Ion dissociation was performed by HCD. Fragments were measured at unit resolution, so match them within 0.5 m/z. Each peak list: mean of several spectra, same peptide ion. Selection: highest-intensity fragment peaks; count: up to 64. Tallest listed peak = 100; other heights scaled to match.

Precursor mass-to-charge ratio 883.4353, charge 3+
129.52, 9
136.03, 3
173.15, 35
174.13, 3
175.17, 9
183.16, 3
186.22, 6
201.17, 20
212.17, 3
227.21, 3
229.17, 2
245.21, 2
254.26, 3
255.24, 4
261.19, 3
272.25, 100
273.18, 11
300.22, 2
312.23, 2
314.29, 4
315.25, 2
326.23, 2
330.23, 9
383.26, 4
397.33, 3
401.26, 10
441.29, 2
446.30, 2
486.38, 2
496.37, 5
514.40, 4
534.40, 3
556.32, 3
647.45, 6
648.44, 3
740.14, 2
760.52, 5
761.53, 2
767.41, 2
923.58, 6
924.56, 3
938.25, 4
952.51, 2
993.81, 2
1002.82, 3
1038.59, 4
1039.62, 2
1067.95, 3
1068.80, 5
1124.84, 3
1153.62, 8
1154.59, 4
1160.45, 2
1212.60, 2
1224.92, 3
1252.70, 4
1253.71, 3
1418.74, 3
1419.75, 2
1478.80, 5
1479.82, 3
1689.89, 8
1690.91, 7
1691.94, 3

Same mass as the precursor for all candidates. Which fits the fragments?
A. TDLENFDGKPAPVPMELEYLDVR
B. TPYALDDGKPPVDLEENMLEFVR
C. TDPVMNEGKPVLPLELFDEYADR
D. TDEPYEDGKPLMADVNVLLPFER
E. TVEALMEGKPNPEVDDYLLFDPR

E: TVEALMEGKPNPEVDDYLLFDPR.

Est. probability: 99%
Fragment assignments: immonium Y at 136.03, a2+ at 173.15, y1+ at 175.17, b2-H2O+ at 183.16, b2+ at 201.17, y2-H2O+ at 254.26, y2-NH3+ at 255.24, y2+ at 272.25, b3-H2O+ at 312.23, b3+ at 330.23, b4-H2O+ at 383.26, b4+ at 401.26, a5+ at 486.38, b5-H2O+ at 496.37, b5+ at 514.40, y4+ at 534.40, y5+ at 647.45, y5+ isotope at 648.44, y6+ at 760.52, y6+ isotope at 761.53, y7+ at 923.58, y7+ isotope at 924.56, y16++ at 938.25, y17++ at 1002.82, y19++ at 1124.84, y9+ at 1153.62, y9+ isotope at 1154.59, y21++ at 1224.92, y10+ at 1252.70, y10+ isotope at 1253.71, y12+ at 1478.80, y12+ isotope at 1479.82, y14+ at 1689.89, y14+ isotope at 1690.91